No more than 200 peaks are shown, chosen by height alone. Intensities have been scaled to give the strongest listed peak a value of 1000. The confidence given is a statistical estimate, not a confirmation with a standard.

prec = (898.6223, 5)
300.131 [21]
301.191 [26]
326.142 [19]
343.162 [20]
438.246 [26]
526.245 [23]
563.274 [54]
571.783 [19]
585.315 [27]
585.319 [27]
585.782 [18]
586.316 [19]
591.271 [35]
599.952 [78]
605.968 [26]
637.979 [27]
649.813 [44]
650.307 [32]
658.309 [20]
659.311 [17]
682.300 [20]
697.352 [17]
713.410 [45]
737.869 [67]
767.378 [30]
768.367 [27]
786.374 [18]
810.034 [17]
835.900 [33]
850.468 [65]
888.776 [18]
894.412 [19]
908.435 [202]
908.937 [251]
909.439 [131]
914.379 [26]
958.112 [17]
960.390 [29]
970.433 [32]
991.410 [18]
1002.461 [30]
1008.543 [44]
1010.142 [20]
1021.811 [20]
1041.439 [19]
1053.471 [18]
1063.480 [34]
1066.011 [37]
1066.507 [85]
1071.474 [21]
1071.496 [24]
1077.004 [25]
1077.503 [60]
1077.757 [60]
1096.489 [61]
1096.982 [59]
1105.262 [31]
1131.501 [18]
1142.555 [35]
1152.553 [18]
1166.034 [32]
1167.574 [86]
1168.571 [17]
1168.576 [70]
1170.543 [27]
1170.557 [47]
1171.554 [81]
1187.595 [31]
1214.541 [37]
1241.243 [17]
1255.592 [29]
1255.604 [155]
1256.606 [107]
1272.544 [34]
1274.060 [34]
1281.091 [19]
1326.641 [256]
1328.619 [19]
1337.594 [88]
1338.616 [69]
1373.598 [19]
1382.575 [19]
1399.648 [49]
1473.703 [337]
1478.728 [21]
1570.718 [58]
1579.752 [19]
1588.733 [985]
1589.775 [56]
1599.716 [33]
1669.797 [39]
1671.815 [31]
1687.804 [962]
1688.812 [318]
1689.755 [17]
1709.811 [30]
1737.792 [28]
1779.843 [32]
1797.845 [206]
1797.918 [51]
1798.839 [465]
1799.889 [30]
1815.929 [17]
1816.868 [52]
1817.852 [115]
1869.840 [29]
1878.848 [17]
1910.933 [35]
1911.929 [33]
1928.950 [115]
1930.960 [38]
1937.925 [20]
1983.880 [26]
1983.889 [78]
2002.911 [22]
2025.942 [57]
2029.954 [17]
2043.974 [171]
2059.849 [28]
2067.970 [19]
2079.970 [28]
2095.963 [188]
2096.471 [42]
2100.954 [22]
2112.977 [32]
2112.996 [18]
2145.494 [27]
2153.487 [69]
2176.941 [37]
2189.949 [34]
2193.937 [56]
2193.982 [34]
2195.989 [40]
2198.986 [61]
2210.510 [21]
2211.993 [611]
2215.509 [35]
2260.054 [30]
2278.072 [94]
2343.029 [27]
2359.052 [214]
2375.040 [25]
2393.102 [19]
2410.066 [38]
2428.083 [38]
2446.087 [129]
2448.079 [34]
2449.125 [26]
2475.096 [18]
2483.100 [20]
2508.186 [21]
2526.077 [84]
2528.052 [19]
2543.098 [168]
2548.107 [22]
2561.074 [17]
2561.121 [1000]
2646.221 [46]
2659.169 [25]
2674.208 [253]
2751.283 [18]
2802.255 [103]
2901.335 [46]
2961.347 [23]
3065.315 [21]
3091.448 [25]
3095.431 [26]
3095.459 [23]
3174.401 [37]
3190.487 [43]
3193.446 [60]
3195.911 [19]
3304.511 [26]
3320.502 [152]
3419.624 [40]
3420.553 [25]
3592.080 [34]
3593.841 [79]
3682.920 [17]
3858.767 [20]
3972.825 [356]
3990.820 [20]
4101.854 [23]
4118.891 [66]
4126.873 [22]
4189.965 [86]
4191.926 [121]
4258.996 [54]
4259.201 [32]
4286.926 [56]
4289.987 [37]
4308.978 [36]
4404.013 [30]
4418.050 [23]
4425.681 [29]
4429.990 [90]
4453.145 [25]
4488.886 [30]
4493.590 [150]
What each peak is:
ion	m/z
y3 +GPK	301.19
y4 +H	438.25
y5 +F	585.32
y6 +K	713.41
y7 +H	850.47
y9 +SA	1008.54
y11 +SC[Carbamidomethyl]	1255.60
y12 +A	1326.64
y13 +F	1473.70
y14 +D	1588.73
y15 +V	1687.80
y15+++	563.27
y16++ +Q	908.44
y16+++	605.97
y17 +I	1928.95
y18 +D	2043.97
y19++ +S	1066.01
y20 +F	2278.07
y21 +D	2393.10
y24 +MNL	2751.28
y30++	1709.81
y32++ +DT	1817.85
y33+++ +S	1241.24
y34 +H	3858.77
y36 +LF	4118.89
y37 +A	4189.97
y39 +NN	4418.05
b3 +ANN	300.13
b9	970.43
b10 +T	1071.50
b11 +V	1170.56
b11++	585.78
b12++ +Q	649.81
b13 +T	1399.65
b17	1869.84
b18 +N	1983.89
b20 +LD	2211.99
b21 +F	2359.05
b22 +S	2446.09
b23 +D	2561.12
b24 +I	2674.21
b24++	1337.59
b25 +Q	2802.26
b26 +V	2901.34
y14-H2O	1570.72
y15-H2O	1669.80
y15-NH3++	835.90
y16-H2O	1797.85
y16-NH3	1798.84
y17-H2O	1910.93
y18-H2O	2025.94
y19-H2O	2112.98
y20-H2O	2260.05
y28-NH3	3174.40
y36-NH3	4101.85
y38-NH3	4286.93
b10-H2O	1053.47
b11-H2O	1152.55
b19-NH3	2079.97
b20-H2O	2193.98
b22-H2O	2428.08
b22-H2O++	1214.54
b23-H2O	2543.10
b23-NH3++	1272.54
b24-H2O++	1328.62
b30-NH3	3304.51
a11	1142.56
a24	2646.22
internal NLD	343.16
y5 isotope	586.32
y16++ isotope	908.94
y16++ 2nd isotope	909.44
y19++ isotope	1066.51
y11 isotope	1256.61
y15 isotope	1688.81
y17-H2O isotope	1911.93
Possible peptides:
- ANNALFHSDTVQTMAHMNLDFSDIQVDFASC[Carbamidomethyl]SAHKFHGPK [0.99]
Calculated mass: 4488.0474 Da | Error: +6.2 ppm | Matched intensity: 66% | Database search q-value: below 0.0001

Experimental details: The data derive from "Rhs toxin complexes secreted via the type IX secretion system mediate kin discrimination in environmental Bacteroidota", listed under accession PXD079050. The sample material stems from Chryseobacterium nematophagum. Sample conditions: material: culture supernatant (secreted proteins); time: overnight culture; extract: TCA precipitation. The digestion used trypsin. Acquired on timsTOF HT.